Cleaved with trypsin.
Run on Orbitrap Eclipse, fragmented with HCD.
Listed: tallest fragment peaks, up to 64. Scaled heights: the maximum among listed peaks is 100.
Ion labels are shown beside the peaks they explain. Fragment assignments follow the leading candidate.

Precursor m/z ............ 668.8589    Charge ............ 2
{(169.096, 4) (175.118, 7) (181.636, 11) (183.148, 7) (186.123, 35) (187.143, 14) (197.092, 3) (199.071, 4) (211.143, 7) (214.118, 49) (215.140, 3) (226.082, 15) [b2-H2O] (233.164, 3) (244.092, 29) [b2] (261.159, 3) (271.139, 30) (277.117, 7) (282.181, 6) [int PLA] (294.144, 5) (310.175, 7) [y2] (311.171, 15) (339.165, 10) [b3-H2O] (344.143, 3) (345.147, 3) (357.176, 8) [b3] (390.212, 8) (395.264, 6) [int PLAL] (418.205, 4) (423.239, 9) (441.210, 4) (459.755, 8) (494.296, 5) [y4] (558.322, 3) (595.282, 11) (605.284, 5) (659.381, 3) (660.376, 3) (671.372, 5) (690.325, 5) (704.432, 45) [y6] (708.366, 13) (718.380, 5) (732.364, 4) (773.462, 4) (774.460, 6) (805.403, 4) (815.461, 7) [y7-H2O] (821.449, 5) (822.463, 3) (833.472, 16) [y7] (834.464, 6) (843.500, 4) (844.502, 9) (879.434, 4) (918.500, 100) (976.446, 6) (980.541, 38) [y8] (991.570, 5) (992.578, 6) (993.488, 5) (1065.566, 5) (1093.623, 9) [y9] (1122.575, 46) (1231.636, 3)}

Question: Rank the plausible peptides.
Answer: ENIFEPLALYK
Probability: 99%